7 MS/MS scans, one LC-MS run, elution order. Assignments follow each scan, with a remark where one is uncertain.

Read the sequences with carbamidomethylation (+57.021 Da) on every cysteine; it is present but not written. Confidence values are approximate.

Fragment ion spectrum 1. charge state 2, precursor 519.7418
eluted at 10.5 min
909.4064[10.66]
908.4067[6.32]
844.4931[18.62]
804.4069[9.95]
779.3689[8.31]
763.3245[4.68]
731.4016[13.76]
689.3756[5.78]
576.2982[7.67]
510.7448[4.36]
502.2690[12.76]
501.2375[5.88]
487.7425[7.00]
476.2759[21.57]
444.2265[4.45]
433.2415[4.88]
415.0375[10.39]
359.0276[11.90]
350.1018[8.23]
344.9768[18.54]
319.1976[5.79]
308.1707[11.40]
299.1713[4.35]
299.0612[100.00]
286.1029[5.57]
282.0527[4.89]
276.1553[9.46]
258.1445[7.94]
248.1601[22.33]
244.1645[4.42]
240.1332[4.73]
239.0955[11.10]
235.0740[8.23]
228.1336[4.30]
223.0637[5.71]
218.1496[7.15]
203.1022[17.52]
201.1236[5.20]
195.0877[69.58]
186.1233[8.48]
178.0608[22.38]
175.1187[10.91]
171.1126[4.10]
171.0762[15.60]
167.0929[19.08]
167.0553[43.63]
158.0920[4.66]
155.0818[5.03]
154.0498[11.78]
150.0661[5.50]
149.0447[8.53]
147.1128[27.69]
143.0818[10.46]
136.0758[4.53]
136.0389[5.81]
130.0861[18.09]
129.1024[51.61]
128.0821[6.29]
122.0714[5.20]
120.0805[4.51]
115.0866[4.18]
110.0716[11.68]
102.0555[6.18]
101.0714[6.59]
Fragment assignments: y_1+ at 147.1128, y_2+ at 276.1553, y_5+ at 576.2982, y_6+ at 689.3756, y_7+ at 804.4069, b_2+ at 235.0740, b_3+ at 350.1018, b_7+ at 763.3245, y_1-H2O+ at 129.1024, y_1-NH3+ at 130.0861, y_2-H2O+ at 258.1445, b_2-CH4SO+ at 171.0762, b_3-CH4SO+ at 286.1029, precursor-CH4SO++ at 487.7425, imm. E at 102.0555
Peptide: SM(ox)DIGKDEK
Reliability: 80%

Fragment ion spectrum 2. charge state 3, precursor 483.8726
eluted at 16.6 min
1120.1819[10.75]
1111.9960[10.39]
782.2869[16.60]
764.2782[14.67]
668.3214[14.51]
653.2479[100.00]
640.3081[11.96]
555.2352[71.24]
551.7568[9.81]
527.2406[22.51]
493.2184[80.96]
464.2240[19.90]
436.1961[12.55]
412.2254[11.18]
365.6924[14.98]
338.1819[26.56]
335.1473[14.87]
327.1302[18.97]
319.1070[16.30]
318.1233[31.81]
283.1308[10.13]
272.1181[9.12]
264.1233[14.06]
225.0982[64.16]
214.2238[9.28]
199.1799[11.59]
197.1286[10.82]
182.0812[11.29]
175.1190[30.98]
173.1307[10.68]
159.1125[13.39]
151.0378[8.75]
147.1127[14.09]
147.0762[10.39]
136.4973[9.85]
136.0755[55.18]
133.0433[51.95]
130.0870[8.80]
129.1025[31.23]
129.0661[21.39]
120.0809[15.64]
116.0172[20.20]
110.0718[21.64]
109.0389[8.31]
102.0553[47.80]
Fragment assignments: y_1+ at 175.1190, y_2+ at 335.1473, y_3+ at 436.1961, y_4+ at 493.2184, y_5+ at 653.2479, y_5++ at 327.1302, y_6+ at 782.2869, b_2+ at 225.0982, b_3+ at 338.1819, b_5+ at 555.2352, b_6+ at 668.3214, y_2-NH3+ at 318.1233, y_6-H2O+ at 764.2782, a_5+ at 527.2406, internal-CGT at 319.1070, imm. E at 102.0553, imm. H at 110.0718, imm. C(cam) at 133.0433
Peptide: SHLGCLECGTCR
Reliability: 99%
PTMs: only the fixed ones
Formula: C55H92N20O20S3
Calculated mass: 1448.5959 Da

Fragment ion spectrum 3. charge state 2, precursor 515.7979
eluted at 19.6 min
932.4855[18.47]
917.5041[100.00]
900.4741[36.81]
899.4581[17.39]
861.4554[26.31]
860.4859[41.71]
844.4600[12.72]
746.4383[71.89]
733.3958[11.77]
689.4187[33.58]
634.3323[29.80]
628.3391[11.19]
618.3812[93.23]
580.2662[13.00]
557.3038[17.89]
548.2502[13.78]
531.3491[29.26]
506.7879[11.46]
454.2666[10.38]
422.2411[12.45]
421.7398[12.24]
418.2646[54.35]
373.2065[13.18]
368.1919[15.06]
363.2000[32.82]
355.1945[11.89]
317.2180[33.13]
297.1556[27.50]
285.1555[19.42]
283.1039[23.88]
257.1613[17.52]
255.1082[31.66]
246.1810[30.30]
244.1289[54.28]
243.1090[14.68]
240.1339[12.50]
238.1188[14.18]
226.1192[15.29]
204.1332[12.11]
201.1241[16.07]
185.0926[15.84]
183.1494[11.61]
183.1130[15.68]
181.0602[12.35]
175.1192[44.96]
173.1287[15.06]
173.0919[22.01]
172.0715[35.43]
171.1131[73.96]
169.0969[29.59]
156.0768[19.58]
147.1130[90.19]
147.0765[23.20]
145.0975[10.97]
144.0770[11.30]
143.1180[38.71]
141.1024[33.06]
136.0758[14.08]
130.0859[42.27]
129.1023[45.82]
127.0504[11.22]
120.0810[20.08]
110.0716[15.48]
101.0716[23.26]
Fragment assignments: y_1+ at 147.1130, y_2+ at 246.1810, y_3+ at 317.2180, y_4+ at 418.2646, y_5+ at 531.3491, y_6+ at 618.3812, y_7+ at 689.4187, y_8+ at 746.4383, y_9+ at 860.4859, y_10+ at 917.5041, b_2+ at 171.1131, b_3+ at 285.1555, y_1-H2O+ at 129.1023, y_1-NH3+ at 130.0859, y_9-H2O++ at 421.7398, y_10-NH3+ at 900.4741, a_2+ at 143.1180, a_3+ at 257.1613, precursor-H2O++ at 506.7879, internal-GN-CO at 144.0770, internal-TA-CO at 145.0975, internal-GN at 172.0715, internal-TA at 173.0919, internal-SI-CO at 173.1287, internal-SI-H2O at 183.1130, internal-SI at 201.1241, internal-NGA at 243.1090, internal-ASIT at 373.2065, y_9-H2O++ isotope at 422.2411
Peptide: LGNGASITAVK
Reliability: 99%
PTMs: none
Formula: C44H79N13O15
Calculated mass: 1029.5819 Da

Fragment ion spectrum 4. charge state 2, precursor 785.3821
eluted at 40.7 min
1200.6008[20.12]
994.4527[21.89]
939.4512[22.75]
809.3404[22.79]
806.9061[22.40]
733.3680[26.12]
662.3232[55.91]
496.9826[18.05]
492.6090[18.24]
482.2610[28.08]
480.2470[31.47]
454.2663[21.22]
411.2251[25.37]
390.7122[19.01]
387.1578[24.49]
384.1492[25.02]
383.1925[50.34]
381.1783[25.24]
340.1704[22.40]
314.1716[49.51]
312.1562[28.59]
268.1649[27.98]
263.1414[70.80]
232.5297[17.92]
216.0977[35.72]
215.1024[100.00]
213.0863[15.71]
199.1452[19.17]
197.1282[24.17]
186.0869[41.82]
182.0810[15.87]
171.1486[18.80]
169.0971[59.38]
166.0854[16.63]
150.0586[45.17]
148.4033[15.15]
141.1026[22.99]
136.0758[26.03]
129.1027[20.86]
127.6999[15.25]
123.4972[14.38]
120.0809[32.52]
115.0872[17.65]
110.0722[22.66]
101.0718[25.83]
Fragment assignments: y_1+ at 150.0586, y_2+ at 263.1414, b_2+ at 215.1024, b_3+ at 314.1716, b_4+ at 411.2251, b_5+ at 482.2610, a_5+ at 454.2663, internal-VPA at 268.1649, internal-DVP at 312.1562, internal-PAPD at 381.1783, internal-DVPA at 383.1925, internal-PAPDV at 480.2470, imm. Q at 101.0718
Peptide: VDVPAPDVNTNGQIM
Reliability: 90%
PTMs: none
Formula: C66H108N18O24S
Calculated mass: 1568.7505 Da

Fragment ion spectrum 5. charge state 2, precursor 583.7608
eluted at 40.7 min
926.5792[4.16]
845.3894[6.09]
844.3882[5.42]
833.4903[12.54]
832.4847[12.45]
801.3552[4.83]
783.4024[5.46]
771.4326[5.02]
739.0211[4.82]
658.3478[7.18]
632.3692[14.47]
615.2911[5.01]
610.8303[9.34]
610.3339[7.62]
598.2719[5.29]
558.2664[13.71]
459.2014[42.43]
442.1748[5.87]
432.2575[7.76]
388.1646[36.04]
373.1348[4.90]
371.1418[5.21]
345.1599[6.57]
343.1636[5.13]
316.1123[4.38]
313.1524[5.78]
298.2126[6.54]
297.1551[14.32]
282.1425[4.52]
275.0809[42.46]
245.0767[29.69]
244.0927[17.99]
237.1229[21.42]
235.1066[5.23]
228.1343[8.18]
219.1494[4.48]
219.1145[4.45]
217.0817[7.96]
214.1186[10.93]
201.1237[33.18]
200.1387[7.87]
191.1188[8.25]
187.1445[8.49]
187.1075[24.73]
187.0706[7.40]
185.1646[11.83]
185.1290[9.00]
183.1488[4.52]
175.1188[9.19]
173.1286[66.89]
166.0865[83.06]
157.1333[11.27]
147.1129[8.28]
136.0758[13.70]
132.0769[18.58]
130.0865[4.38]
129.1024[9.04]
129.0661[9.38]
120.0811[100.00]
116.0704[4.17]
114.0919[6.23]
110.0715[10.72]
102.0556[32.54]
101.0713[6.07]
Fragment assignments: y_1+ at 166.0865, y_2+ at 237.1229, b_2+ at 275.0809, b_3+ at 388.1646, b_4+ at 459.2014, b_5+ at 558.2664, b_6+ at 615.2911, b_8+ at 801.3552, y_2-H2O+ at 219.1145, b_3-NH3+ at 371.1418, b_4-NH3+ at 442.1748, internal-AVG at 228.1343, internal-GAD at 244.0927, internal-ADE at 316.1123, internal-VGAD at 343.1636, internal-CLA at 345.1599, internal-GADE at 373.1348, imm. E at 102.0556, imm. F at 120.0811
Peptide: NCLAVGADEAF
Reliability: 99%
PTMs: only the fixed ones
Formula: C49H75N13O18S
Calculated mass: 1165.5074 Da

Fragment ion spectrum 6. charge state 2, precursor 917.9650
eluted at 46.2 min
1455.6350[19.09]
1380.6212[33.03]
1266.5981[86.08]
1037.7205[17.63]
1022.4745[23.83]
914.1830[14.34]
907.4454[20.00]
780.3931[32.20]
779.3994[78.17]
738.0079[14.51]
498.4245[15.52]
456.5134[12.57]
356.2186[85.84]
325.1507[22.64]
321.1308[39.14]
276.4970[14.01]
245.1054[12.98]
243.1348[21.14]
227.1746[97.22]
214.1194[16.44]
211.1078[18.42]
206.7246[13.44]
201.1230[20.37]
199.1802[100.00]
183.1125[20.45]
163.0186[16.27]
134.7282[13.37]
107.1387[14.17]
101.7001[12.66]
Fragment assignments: y_7+ at 779.3994, y_8+ at 907.4454, y_9+ at 1022.4745, y_11+ at 1266.5981, y_12+ at 1380.6212, b_2+ at 227.1746, b_3+ at 356.2186, a_2+ at 199.1802, internal-VN at 214.1194, internal-LE at 243.1348
Peptide: LLEVNPFDQPGVESYK
Reliability: 90%
PTMs: none
Formula: C84H127N19O27
Calculated mass: 1833.9149 Da

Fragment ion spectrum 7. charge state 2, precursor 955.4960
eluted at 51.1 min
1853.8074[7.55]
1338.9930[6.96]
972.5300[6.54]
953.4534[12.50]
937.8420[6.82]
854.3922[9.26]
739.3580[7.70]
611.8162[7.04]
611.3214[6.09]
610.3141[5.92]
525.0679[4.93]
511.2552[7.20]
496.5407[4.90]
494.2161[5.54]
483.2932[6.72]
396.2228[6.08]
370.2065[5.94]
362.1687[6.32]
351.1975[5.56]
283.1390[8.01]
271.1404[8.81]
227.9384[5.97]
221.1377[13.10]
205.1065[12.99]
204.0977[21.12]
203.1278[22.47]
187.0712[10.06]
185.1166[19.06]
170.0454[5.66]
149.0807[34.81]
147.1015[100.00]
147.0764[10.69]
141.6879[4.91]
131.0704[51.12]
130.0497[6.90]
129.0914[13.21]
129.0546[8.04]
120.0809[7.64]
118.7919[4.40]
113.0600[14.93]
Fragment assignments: y_1+ at 147.0764, y_2+ at 204.0977, y_4+ at 362.1687, b_6+ at 610.3141, b_8+ at 854.3922, b_9+ at 953.4534, y_1-NH3+ at 130.0497, y_2-NH3+ at 187.0712
Peptide: VDPANIDEVIVGNVLSAGQ
Reliability: 90%
PTMs: none
Formula: C82H136N22O30
Calculated mass: 1908.9793 Da

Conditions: The peptides come from proteins digested with trypsin. Spectra from Q Exactive HF, fragmentation method HCD.